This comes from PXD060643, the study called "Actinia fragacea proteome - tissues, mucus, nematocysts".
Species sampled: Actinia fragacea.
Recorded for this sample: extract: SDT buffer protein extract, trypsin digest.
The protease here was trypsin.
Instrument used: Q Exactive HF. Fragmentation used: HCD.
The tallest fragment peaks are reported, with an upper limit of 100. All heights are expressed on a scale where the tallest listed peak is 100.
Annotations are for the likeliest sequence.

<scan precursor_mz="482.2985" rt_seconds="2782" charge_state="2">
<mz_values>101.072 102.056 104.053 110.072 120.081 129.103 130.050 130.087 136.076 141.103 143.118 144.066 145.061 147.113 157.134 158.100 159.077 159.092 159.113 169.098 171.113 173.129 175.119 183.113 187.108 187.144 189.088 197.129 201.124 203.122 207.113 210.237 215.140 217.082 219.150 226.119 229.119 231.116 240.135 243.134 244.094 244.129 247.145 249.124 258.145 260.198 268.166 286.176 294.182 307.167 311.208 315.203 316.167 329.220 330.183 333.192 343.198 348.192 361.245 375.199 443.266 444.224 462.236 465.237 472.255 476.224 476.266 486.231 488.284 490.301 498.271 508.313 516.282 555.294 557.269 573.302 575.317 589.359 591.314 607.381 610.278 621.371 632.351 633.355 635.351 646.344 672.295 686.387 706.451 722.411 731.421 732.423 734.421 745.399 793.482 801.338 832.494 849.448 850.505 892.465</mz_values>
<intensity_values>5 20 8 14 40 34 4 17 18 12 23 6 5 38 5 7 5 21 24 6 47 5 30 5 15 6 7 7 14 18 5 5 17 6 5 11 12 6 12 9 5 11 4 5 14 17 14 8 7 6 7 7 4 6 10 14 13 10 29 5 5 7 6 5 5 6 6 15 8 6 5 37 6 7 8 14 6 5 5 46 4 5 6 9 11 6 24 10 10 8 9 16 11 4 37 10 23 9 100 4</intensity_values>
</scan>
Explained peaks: 120.081 imm(F) | 129.103 y(1)-H2O | 130.087 y(1)-NH3 | 143.118 a(2) | 147.113 y(1) | 171.113 b(2) | 226.119 int GSV-H2O | 240.135 b(3)-H2O | 244.129 int GSV | 258.145 b(3) | 260.198 y(2) | 268.166 int SVV-H2O | 286.176 int SVV | 330.183 int VFT-H2O | 343.198 int GSVV | 348.192 int VFT | 361.245 y(3) | 490.301 y(4)-H2O | 508.313 y(4) | 607.381 y(5) | 686.387 b(7)-H2O | 706.451 y(6) | 793.482 y(7) | 832.494 y(8)-H2O | 850.505 y(8)
Putative peptide: IGSVVFTIK
Conf.: very high
Error: +2.5 ppm
Matched intensity: 48%
Bonds covered: 8 of 8
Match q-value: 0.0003
Precursor neutral mass: 962.582 Da
Specificity: one end was not made by the enzyme
Residues whose order the peaks leave open: none